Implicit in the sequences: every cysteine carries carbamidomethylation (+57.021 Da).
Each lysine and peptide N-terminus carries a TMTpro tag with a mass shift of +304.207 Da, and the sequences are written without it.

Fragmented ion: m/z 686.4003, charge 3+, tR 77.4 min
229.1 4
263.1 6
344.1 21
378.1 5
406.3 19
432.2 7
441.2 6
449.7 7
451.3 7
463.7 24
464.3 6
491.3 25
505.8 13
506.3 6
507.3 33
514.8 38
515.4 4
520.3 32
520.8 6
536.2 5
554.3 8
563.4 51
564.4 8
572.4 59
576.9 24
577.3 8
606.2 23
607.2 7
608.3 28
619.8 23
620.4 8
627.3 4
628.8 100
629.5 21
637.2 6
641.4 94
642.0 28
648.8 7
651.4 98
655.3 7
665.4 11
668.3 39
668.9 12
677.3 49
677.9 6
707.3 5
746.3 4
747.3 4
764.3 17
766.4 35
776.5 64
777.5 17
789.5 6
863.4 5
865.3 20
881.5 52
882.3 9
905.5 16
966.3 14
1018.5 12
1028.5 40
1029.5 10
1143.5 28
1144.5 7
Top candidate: QGELGHLLEPDLK (very high, 99%)
Theoretical neutral mass: 2056.1814 Da
Backbone bonds with an ion: 6 of 12
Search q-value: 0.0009
Source protein: Bifunctional uridylyltransferase/uridylyl-removing enzyme (glnD, A0A291QGY9)
Residues whose order the peaks leave open: Q1-G5, P10-L12
Marked peaks: b9 2+ at 641.4 | y4 at 776.5 | b7 2+ at 520.3 | b6 2+ at 463.7 | b8 2+ at 576.9 | y4 isotope at 777.5 | y5 at 905.5 | y6 at 1018.5 | y1 at 451.3 | b5 at 789.5

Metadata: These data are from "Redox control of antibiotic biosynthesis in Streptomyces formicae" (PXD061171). The origin of the sample is Streptomyces formicae. Sample details: material: whole-cell biomass; medium: SFM agar; time: 5 days growth. The protein sample was treated with trypsin for digestion. Instrument: Orbitrap Eclipse (fragmentation by CID). MS2 resolution: low (0.5 m/z tolerance).